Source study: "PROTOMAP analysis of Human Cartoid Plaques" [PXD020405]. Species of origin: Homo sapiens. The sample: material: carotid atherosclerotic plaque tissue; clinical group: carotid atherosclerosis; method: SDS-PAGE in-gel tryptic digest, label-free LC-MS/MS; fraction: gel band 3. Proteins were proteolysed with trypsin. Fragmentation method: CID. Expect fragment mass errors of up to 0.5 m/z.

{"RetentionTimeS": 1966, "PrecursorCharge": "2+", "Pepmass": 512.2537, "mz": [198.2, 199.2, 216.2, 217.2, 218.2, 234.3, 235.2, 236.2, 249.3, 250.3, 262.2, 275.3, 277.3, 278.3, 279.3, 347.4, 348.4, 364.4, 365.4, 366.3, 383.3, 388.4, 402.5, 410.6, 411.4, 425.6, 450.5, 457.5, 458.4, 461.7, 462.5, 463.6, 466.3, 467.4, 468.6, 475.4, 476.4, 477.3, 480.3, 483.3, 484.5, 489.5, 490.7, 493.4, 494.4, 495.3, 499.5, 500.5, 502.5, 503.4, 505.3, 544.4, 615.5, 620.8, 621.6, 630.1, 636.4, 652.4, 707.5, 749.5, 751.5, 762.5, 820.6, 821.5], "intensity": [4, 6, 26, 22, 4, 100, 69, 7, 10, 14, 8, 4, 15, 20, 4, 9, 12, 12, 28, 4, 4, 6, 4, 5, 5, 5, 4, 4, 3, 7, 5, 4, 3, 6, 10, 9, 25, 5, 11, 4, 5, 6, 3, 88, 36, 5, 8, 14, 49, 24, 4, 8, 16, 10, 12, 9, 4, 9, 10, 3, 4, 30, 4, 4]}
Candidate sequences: {"SC[Propionamide]M[Oxidation]AGVLGAK": "90%"}
Mods: propionamide on C2 and oxidation on M3; Share of listed intensity explained: 22%; Bond coverage: 5 of 9; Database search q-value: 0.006; Protein's organism: Homo sapiens; Observed mass: 1022.493 Da; Residues whose order the peaks leave open: S1-C2, G5-V6, G8-K10
Ions assigned:
* 234.3 = a2
* 262.2 = b2
* 275.3 = y3
* 388.4 = y4
* 480.3 = b4
* 544.4 = y6
* 615.5 = y7
* 636.4 = b6
* 749.5 = b7
* 762.5 = y8